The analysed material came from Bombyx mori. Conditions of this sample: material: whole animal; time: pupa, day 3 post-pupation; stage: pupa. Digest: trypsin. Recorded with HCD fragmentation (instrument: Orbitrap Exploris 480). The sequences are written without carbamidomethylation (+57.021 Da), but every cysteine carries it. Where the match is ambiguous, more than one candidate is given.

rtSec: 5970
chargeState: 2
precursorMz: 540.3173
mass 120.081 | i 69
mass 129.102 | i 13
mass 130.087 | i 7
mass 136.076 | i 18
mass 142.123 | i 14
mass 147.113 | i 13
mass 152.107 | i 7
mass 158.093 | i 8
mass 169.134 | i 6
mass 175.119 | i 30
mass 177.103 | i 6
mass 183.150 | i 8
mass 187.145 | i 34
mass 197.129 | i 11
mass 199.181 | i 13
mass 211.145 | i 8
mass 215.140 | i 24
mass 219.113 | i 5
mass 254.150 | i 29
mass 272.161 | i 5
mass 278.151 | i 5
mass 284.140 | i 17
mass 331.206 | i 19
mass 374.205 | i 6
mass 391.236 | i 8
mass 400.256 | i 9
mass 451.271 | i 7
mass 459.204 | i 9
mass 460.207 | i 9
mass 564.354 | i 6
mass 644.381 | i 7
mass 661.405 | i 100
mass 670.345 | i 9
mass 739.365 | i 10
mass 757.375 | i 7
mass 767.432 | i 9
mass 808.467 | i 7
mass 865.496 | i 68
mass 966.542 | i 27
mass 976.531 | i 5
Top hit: LTGFPLYLR 99%
Error: +2.3 ppm
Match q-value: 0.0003
Organism: Bombyx mori
Observed mass: 1078.620 Da
Residues whose order the peaks leave open: Y7-L8
Peaks accounted for:
661.405 y5
120.081 Imm-F
865.496 y7
187.145 a2
175.119 y1
254.150 b3-H2O
966.542 y8
215.140 b2
331.206 y5++
136.076 Imm-Y
197.129 b2-H2O
183.150 int. PL-CO
211.145 int. PL
158.093 y1-NH3
644.381 y5-NH3
451.271 y3
808.467 y6
564.354 y4
272.161 b3